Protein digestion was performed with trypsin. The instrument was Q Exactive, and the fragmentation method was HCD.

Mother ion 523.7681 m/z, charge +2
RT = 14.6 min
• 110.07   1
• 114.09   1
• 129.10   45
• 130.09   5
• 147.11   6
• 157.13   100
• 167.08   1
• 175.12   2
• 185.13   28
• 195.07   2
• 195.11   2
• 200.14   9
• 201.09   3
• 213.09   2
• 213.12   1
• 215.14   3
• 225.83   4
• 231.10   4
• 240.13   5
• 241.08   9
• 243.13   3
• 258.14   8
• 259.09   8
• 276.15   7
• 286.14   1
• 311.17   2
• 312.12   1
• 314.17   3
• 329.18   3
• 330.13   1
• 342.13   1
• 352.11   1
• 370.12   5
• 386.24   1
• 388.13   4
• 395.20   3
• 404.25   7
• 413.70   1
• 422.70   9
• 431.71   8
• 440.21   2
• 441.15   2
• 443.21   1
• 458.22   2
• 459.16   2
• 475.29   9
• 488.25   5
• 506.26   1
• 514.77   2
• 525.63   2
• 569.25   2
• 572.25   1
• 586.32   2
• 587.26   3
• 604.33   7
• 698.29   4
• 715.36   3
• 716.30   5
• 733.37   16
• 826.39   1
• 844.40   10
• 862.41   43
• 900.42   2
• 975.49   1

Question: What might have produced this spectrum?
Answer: AIEEEAKEK (prob. 99%)

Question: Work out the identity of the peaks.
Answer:
147.11: y1
276.15: y2
404.25: y3
475.29: y4
604.33: y5
733.37: y6
862.41: y7
431.71: y7++
975.49: y8
488.25: y8++
185.13: b2
314.17: b3
443.21: b4
572.25: b5
900.42: b8
129.10: y1-H2O
130.09: y1-NH3
258.14: y2-H2O
386.24: y3-H2O
586.32: y5-H2O
715.36: y6-H2O
844.40: y7-H2O
422.70: y7-H2O++
157.13: a2
514.77: prec-H2O++
200.14: int AK
201.09: int EA
215.14: int IE-CO
231.10: int EE-CO
241.08: int EE-H2O
243.13: int IE
259.09: int EE
311.17: int EAK-H2O
312.12: int EEA-H2O
329.18: int EAK
330.13: int EEA
370.12: int EEE-H2O
388.13: int EEE

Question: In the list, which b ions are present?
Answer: b2, b3, b4, b5 and b8.

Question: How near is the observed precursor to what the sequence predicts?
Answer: Error in ppm: -7.2 (calculated m/z 523.7719).